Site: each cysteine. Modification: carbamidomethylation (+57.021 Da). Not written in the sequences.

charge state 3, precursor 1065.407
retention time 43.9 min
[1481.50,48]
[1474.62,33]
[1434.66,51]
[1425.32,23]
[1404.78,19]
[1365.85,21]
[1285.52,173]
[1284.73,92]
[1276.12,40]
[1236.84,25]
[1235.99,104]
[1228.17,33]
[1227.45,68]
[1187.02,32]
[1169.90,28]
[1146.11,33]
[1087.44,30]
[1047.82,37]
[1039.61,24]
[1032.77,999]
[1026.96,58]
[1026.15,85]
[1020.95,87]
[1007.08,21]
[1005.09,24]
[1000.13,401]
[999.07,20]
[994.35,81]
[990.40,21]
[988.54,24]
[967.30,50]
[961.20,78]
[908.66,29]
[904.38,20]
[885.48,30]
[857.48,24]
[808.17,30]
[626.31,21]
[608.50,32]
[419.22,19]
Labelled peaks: 419.22 = y4, 885.48 = y8, 1087.44 = y10, 1474.62 = y13, 1227.45 = y20^2+, 1284.73 = y21^2+, 1434.66 = y24^2+, 626.31 = b6, 904.38 = b8, 808.17 = y15-98^2+, 1039.61 = y18-98^2+, 1235.99 = y21-98^2+, 1026.15 = y26-17^3+ or y26-18^3+, 1032.77 = parent-98^3+
Peptide call: TPQSLVDYDS(+79.97)S(+79.97)EAS(+79.97)EEETTSEHLANSK (low)

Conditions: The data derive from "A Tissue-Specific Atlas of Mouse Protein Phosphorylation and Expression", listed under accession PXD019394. Origin (species): Mus musculus. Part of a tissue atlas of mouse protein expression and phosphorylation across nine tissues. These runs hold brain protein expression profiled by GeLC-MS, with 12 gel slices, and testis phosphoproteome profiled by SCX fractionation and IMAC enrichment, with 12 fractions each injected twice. Sample conditions: run type: fraction series; material: testis; extract: phosphopeptides, SCX-IMAC enrichment; fraction: 4. Digestion protease: trypsin. Fragmentation by CID; spectra measured on LTQ Orbitrap. Expect fragment mass errors of up to 0.5 m/z.